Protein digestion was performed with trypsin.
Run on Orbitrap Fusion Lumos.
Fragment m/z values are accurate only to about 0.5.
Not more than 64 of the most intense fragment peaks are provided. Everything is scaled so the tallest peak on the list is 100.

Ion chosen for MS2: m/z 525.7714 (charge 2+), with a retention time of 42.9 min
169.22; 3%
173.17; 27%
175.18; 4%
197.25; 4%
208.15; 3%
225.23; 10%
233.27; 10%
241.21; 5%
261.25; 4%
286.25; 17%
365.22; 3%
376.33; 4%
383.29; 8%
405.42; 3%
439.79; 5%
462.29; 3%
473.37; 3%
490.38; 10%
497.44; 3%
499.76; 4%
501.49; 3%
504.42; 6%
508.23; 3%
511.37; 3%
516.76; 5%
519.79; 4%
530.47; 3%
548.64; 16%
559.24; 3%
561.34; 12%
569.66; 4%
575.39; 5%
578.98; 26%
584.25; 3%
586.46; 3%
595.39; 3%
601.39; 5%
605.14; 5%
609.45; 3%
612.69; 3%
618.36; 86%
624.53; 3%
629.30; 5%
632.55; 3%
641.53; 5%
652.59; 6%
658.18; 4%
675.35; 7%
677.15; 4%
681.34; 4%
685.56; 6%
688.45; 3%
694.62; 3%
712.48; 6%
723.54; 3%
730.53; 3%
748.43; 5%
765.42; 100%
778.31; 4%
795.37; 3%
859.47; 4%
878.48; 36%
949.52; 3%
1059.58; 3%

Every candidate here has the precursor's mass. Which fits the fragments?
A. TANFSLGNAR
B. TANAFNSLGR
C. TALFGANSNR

C: TALFGANSNR. The b and y ion matches total 6 for A, 5 for B and 13 for C.

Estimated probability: 0.99
Assigned peaks:
y1	175.18
y3	376.33
y6	618.36
y7	765.42
y7(2+)	383.29
y8	878.48
y8(2+)	439.79
y9	949.52
b2	173.17
b3	286.25
b7	675.35
y6-NH3	601.39
y7-NH3	748.43
b9-NH3	859.47
a5	462.29
y4 or b5	490.38
y5 or b6	561.34